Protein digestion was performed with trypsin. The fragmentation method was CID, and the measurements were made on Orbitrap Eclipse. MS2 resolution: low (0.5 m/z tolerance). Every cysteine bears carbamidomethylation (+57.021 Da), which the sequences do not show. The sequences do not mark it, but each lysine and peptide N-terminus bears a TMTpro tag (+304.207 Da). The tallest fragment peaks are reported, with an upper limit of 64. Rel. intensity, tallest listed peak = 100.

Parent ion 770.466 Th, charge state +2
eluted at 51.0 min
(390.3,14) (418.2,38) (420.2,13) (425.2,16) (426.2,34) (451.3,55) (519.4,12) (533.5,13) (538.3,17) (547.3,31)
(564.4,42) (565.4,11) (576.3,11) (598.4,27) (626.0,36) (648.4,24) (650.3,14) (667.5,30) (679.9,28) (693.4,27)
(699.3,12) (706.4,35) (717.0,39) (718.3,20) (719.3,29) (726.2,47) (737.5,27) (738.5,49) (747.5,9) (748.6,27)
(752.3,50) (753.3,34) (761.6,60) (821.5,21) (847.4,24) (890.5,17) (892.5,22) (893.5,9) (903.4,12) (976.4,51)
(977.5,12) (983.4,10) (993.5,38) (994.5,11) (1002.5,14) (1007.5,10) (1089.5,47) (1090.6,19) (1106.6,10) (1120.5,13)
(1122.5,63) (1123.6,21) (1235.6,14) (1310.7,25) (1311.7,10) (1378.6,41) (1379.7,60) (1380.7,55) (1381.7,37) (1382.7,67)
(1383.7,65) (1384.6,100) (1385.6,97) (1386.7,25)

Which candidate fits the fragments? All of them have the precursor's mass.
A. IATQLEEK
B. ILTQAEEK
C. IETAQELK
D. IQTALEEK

Select C (IETAQELK). Matched b and y ion counts: 5 for A, 5 for B, 14 for C and 7 for D.

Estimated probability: 0.99
Explained peaks:
390.3	a1
418.2	b1
451.3	y1
519.4	a2
547.3	b2
564.4	y2
565.4	y2+i
648.4	b3
693.4	y3
719.3	b4
761.6	precursor-H2O^2
821.5	y4
847.4	b5
892.5	y5
893.5	y5+i
976.4	b6
977.5	b6+i
993.5	y6
994.5	y6+i
1089.5	b7
1090.6	b7+i
1122.5	y7
1123.6	y7+i